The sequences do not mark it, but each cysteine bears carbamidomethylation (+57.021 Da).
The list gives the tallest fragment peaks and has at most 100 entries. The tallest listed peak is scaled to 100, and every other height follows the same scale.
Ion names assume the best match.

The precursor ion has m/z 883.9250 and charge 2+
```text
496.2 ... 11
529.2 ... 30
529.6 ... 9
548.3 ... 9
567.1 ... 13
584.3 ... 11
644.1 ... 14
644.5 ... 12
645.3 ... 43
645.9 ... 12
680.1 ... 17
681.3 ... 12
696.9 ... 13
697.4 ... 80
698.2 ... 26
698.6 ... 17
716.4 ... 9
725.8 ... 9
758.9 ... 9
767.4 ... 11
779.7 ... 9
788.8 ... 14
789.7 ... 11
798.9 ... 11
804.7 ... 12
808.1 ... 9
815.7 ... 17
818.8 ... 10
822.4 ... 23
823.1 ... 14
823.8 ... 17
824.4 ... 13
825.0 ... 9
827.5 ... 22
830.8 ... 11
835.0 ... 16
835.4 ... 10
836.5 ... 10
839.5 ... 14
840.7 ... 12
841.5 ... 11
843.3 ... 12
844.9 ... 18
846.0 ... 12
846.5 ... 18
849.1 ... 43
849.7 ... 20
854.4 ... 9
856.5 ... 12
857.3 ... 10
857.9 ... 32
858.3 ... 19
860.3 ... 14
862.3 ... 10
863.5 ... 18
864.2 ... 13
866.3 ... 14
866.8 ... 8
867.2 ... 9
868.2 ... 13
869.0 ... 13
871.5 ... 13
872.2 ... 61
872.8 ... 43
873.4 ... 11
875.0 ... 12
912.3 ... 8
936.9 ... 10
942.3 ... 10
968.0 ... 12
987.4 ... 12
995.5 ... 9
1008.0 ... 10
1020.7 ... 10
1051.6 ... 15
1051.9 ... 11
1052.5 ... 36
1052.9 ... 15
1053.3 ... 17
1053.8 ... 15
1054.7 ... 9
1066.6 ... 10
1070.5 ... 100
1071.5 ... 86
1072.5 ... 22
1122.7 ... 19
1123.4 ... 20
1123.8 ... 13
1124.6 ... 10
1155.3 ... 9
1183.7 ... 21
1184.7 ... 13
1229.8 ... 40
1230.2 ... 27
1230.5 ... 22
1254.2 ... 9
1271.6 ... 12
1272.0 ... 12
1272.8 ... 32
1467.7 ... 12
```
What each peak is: y5+ = 548.3, b5+ = 584.3, y6+ = 645.3, b6+ = 697.4, b6+ isotope = 698.2, y7+ = 716.4, p-H2O++ = 875.0, b9+ = 1051.6, y10+ = 1070.5, y10+ isotope = 1071.5, y11+ = 1183.7, y11+ isotope = 1184.7
Peptide call: WNPGEIPEQAPPDAFV
Probability correct: 0.90
Formula: C82H115N19O25; Matched intensity: 24%; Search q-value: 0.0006; Order not shown by the fragments: W1-E5, P7-Q9, P12-V16

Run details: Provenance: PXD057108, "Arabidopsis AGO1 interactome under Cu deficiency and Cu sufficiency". Sampled organism(s): Arabidopsis thaliana. Conditions of this sample: strain: Col-0; material: seedlings; time: 12 days growth; extract: Strep-Tactin affinity purification of TST-AGO1 complexes. The proteins underwent trypsin digestion. Data were collected with CID fragmentation on Orbitrap Fusion. Fragments were measured at unit resolution, so match them within 0.5 m/z.